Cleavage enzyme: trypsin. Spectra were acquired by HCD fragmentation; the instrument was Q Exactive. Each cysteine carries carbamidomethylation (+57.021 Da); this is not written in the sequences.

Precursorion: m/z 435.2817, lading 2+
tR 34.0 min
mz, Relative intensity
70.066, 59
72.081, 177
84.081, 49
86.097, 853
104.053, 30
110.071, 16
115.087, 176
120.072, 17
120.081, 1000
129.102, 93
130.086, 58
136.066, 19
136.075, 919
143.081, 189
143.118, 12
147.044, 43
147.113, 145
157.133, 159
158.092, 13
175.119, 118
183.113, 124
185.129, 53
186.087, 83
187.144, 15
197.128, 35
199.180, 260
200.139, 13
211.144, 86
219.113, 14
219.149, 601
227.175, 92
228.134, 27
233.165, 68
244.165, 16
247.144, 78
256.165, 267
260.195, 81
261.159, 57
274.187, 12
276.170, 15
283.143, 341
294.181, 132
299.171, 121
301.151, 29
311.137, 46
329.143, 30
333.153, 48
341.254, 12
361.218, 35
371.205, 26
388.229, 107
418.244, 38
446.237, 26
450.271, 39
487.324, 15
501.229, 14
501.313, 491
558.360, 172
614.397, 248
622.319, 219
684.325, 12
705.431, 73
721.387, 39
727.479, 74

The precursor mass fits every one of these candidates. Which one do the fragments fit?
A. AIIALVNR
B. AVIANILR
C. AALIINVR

Answer: C (AALIINVR). Matched fragment ions of the b and y series: 4 for A, 1 for B and 8 for C.

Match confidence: 99%
Peak assignments: imm V at 72.081; imm L/I at 86.097; a2 at 115.087; b2 at 143.081; y1-NH3 at 158.092; y1 at 175.119; b3 at 256.165; y2 at 274.187; y3-NH3 at 371.205; y3 at 388.229; y4 at 501.313; y5 at 614.397; y6 at 727.479